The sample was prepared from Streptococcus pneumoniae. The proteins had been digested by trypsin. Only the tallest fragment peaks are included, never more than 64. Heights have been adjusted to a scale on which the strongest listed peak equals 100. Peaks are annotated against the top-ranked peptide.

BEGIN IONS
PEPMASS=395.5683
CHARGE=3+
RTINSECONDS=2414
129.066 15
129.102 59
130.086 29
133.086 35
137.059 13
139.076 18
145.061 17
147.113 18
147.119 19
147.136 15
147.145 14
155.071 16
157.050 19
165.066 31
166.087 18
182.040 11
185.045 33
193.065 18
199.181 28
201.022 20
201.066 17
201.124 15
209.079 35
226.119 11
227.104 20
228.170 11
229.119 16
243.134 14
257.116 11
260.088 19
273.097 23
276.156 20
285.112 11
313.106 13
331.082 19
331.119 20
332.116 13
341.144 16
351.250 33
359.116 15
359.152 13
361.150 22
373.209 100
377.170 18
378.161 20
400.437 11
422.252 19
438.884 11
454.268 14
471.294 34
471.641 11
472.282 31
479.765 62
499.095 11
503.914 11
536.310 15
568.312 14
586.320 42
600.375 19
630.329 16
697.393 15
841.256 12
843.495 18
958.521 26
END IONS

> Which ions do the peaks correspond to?
147.11 [y1]; 276.16 [y2]; 373.21 [y3]; 472.28 [y4]; 600.38 [y5]; 843.50 [y8]; 422.25 [y8 2+]; 958.52 [y9]; 479.77 [y9 2+]; 536.31 [y10 2+]; 129.10 [y1-H2O]; 130.09 [y1-NH3]; 454.27 [y4-H2O]; 199.18 [a2]; 260.09 [internal DGS]

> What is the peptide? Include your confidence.
ILDGSVKVPEK
Match probability: 99%

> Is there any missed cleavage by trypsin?
Cleavage did not occur after K7; the total is 1.

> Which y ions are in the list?
y1, y2, y3, y4, y5, y8, y9 and y10.

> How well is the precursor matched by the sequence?
Referenced to the computed m/z of 395.5677, the error is +1.5 ppm.